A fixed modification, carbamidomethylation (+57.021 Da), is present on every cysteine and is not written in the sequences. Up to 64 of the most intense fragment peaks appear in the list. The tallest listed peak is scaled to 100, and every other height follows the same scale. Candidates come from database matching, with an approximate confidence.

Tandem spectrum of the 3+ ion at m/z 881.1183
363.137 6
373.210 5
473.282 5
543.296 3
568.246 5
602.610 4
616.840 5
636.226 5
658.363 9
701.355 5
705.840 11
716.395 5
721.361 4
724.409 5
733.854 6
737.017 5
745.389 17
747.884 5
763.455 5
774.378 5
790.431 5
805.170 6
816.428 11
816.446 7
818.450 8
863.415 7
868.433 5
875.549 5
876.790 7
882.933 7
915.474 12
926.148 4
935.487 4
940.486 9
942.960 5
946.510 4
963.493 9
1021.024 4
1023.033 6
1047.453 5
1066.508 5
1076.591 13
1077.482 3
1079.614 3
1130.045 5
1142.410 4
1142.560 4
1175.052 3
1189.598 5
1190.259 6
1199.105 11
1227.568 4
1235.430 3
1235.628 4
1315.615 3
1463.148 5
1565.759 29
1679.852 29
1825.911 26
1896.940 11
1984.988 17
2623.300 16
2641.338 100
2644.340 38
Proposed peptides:
- LHGSGDLEAWEK(+86.04)GVLFASGQNLAR - 0.40
- another sequence or form - 0.60
Peak annotations:
363.137 6 ?
373.210 5 ?
473.282 5 y4
543.296 3 ?
568.246 5 ?
602.610 4 ?
616.840 5 y12++
636.226 5 ?
658.363 9 y6
701.355 5 ?
705.840 11 ?
716.395 5 ?
721.361 4 ?
724.409 5 ?
733.854 6 b13++
737.017 5 ?
745.389 17 y7
747.884 5 ?
763.455 5 ?
774.378 5 b14-H2O++
790.431 5 ?
805.170 6 ?
816.428 11 y8
816.446 7 ?
818.450 8 ?
863.415 7 ?
868.433 5 ?
875.549 5 ?
876.790 7 ?
882.933 7 ?
915.474 12 ?
926.148 4 ?
935.487 4 ?
940.486 9 ?
942.960 5 ?
946.510 4 ?
963.493 9 y9
1021.024 4 b19++
1023.033 6 ?
1047.453 5 ?
1066.508 5 b10
1076.591 13 y10
1077.482 3 ?
1079.614 3 ?
1130.045 5 ?
1142.410 4 ?
1142.560 4 ?
1175.052 3 ?
1189.598 5 b22-H2O++
1190.259 6 ?
1199.105 11 ?
1227.568 4 ?
1235.430 3 ?
1235.628 4 ?
1315.615 3 ?
1463.148 5 ?
1565.759 29 b14
1679.852 29 ?
1825.911 26 b16
1896.940 11 b17
1984.988 17 ?
2623.300 16 ?
2641.338 100 precursor
2644.340 38 ?

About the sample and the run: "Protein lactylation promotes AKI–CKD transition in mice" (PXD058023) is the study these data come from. The sample material stems from Mus musculus. The sample: material: kidney. The digesting enzyme was trypsin. The experiment used timsTOF Pro as its mass spectrometer. Where isotope peaks gave a fragment's charge, it was converted to its singly charged m/z.